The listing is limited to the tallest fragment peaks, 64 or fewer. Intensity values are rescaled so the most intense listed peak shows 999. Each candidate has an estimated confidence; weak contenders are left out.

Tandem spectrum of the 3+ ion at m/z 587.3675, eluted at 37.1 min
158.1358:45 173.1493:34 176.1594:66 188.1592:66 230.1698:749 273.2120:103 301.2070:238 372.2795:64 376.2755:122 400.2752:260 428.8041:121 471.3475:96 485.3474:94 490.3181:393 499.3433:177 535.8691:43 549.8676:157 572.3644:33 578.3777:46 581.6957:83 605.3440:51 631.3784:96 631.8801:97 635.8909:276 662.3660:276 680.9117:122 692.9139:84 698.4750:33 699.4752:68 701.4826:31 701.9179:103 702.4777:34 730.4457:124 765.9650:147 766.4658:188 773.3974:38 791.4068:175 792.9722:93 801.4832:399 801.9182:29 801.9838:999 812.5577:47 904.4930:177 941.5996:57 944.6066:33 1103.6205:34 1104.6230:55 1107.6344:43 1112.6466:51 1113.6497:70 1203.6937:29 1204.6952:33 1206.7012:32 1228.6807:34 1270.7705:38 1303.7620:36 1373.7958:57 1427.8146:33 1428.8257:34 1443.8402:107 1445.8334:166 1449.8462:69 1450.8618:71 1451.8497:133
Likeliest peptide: (tmt)-AVVK(tmt)LEGDNK(tmt) (prob. 0.99)
Modified residues: a TMT 6/10/11-plex tag on the N-terminus, a TMT 6/10/11-plex tag on K4 and a TMT 6/10/11-plex tag on K10
Calculated mass: 1759.0812 Da
Error: -0.3 ppm
Share of listed intensity explained: 54%
Bond coverage: 9 of 9
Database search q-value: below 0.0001
Protein match: Fatty acid-binding protein, liver (Fabp1, P12710)
Organism: Mus musculus
Marked peaks:
158.1358 45 unassigned
173.1493 34 unassigned
176.1594 66 unassigned
188.1592 66 unassigned
230.1698 749 intact tag
273.2120 103 a1
301.2070 238 b1
372.2795 64 a2
376.2755 122 y1
400.2752 260 b2
428.8041 121 b4^2
471.3475 96 a3
485.3474 94 b5^2
490.3181 393 y2
499.3433 177 b3
535.8691 43 unassigned
549.8676 157 b6^2
572.3644 33 unassigned
578.3777 46 b7^2
581.6957 83 precursor-NH3^3
605.3440 51 y3
631.3784 96 y7^2
631.8801 97 y7^2 13C
635.8909 276 b8^2
662.3660 276 y4
680.9117 122 y8^2
692.9139 84 b9^2
698.4750 33 unassigned
699.4752 68 unassigned
701.4826 31 unassigned
701.9179 103 unassigned
702.4777 34 unassigned
730.4457 124 y9^2
765.9650 147 unassigned
766.4658 188 unassigned
773.3974 38 y5-H2O
791.4068 175 y5
792.9722 93 unassigned
801.4832 399 unassigned
801.9182 29 unassigned
801.9838 999 unassigned
812.5577 47 unassigned
904.4930 177 y6
941.5996 57 unassigned
944.6066 33 unassigned
1103.6205 34 unassigned
1104.6230 55 unassigned
1107.6344 43 unassigned
1112.6466 51 unassigned
1113.6497 70 unassigned
1203.6937 29 unassigned
1204.6952 33 unassigned
1206.7012 32 unassigned
1228.6807 34 unassigned
1270.7705 38 b8
1303.7620 36 unassigned
1373.7958 57 unassigned
1427.8146 33 unassigned
1428.8257 34 unassigned
1443.8402 107 unassigned
1445.8334 166 unassigned
1449.8462 69 unassigned
1450.8618 71 unassigned
1451.8497 133 unassigned

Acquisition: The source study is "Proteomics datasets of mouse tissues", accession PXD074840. Biological source: Mus musculus. Sample details: strain: C57BL/6N; sex: male and female mixed in TMT set. Cleavage enzyme: trypsin. Instrument: Orbitrap Exploris 240 (fragmentation by HCD).